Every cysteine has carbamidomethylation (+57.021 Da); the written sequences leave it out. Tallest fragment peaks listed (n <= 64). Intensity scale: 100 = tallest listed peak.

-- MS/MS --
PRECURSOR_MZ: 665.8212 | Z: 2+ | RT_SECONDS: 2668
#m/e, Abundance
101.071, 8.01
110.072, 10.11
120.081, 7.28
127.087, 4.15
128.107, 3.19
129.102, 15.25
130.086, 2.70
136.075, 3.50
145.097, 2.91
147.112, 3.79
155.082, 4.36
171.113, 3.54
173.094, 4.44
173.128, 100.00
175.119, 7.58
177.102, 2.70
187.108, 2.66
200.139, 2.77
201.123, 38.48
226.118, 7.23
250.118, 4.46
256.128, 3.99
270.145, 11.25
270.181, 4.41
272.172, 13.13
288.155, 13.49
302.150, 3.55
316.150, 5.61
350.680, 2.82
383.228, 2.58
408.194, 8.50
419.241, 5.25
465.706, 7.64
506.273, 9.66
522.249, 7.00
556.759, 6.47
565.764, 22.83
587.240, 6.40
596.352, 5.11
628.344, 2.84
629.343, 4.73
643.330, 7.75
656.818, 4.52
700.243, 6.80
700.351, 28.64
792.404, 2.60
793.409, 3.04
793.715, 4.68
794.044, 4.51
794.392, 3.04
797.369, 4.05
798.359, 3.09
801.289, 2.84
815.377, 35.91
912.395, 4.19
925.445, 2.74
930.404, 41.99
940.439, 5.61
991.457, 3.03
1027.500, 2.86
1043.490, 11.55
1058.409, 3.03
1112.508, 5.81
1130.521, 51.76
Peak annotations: immonium H = 110.072, immonium F = 120.081, a2 = 173.128, y1 = 175.119, internal-VS = 187.108, b2 = 201.123, b3-H2O = 270.145, y2 = 272.172, b3 = 288.155, internal-SLD = 316.150, y6++ = 350.680, b4-H2O = 383.228, y7++ = 408.194, y3 = 419.241, y8++ = 465.706, y4 = 506.273, y9++ = 522.249, y10-H2O++ = 556.759, y10++ = 565.764, y5 = 643.330, p-H2O++ = 656.818, y6 = 700.351, y7-H2O = 797.369, y7-NH3 = 798.359, y7 = 815.377, y8 = 930.404, y9 = 1043.490, y10-H2O = 1112.508, y10 = 1130.521
Putative peptide: TVSLDN(deam)GHSFPR
Confidence: very strong, 99%
Mods: deamidation on N6 | Elemental formula: C57H87N17O20 | Precursor mass error: -2.6 ppm | Matched intensity: 76% | Bond coverage: 10 of 11

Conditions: Species of origin: Homo sapiens. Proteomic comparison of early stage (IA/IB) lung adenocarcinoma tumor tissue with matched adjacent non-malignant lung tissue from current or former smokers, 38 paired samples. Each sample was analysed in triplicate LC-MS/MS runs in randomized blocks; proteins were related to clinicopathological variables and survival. Conditions of this sample: material: lung tissue; clinical group: lung adenocarcinoma tumor; method: nanoLC-MS/MS, Q Exactive Plus, data-dependent, label-free. Note that fragmentation was by HCD.